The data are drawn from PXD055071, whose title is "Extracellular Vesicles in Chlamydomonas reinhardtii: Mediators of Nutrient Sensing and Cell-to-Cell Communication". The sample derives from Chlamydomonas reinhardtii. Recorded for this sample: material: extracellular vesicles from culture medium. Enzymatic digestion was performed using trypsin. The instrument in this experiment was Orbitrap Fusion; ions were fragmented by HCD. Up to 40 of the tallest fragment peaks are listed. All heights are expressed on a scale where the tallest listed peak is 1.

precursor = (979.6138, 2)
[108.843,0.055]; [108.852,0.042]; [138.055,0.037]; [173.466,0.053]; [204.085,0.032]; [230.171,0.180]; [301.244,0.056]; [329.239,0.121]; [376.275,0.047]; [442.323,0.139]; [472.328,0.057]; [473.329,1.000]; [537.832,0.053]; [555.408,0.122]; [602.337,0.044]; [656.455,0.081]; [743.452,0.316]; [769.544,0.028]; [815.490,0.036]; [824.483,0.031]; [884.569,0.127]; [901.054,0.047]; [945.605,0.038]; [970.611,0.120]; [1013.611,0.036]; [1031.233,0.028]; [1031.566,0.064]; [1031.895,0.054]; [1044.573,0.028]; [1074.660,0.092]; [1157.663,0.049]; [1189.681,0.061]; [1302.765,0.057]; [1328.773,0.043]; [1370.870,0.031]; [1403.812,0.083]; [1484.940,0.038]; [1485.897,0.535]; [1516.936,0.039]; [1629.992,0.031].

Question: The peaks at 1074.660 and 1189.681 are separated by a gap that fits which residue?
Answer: The spacing comes out at 115.021. That corresponds to aspartate (D), residue mass 115.027.

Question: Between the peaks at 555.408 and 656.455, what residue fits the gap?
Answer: They sit 101.047 apart, and that matches threonine (T) (residue mass 101.048).

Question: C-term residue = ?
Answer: Lysine, i.e. K.

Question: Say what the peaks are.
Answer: 376.275 [y1 +K(tmt)]; 473.329 [y2 +P]; 945.605 [y4 +K(tmt)D]; 1074.660 [y5 +E]; 537.832 [y5++]; 1189.681 [y6 +D]; 1302.765 [y7 +L]; 1403.812 [y8 +T]; 1629.992 [y10 +LL]; 815.490 [y10++]; 329.239 [b1 +(tmt)-V]; 442.323 [b2 +L]; 555.408 [b3 +L]; 656.455 [b4 +T]; 769.544 [b5 +L]; 884.569 [b6 +D]; 1013.611 [b7 +E]; 1370.870 [b8 +K(tmt)]; 1485.897 [b9 +D]; 743.452 [b9++]; 301.244 [a1]; 970.611 [parent-H2O++]; 602.337 [DEK(tmt) internal]; 230.171 [cleaved tag]

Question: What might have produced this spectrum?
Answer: (tmt)-VLLTLDEK(tmt)DPK(tmt)
Probability correct: 99%

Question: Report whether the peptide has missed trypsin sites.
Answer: The missed-cleavage count is 1, with no cut after K8.

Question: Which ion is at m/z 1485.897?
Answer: m/z 1485.897 corresponds to b9, i.e. the first 9 residues (VLLTLDEKD), charge 1+.

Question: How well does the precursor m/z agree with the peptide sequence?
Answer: m/z (calc) = 979.6107; error = +3.2 ppm.

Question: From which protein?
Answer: Uncharacterized protein (CHLRE_08g359750v5, A8JGF8), residues 60 to 70 (not unique: other genes encoding it, 1).